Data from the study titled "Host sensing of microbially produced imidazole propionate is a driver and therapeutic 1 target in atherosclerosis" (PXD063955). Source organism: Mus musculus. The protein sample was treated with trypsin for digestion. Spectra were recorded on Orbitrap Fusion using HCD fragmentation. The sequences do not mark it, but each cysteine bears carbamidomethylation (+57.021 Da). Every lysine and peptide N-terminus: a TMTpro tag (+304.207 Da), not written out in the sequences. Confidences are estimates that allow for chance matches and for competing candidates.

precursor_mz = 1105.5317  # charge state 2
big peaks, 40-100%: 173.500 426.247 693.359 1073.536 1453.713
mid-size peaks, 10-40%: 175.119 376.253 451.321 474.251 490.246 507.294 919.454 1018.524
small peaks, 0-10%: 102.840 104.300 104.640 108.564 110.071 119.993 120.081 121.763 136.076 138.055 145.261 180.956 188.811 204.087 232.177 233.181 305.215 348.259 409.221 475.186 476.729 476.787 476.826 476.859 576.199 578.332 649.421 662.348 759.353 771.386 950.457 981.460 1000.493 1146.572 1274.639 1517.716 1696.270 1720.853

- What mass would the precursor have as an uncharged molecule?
  In daltons, 2209.049, from (m/z − 1.00728) × 2.

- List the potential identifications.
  {"AMADPEVQQIMSDPAM(+15.99)R": "85%", "AMADPEVQQIM(+15.99)SDPAMR": "10%"}
The fragments leave the site open.

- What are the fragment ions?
  175.12  y1
305.22  whole tag
348.26  a1
376.25  b1
426.25  y4-CH4SO
490.25  y4
507.29  b2
578.33  b3
693.36  b4
759.35  y7-CH4SO
919.45  b6
1000.49  y9-CH4SO
1018.52  b7
1073.54  prec-CH4SO++
1146.57  b8
1274.64  b9
1453.71  y13-CH4SO
1517.72  y13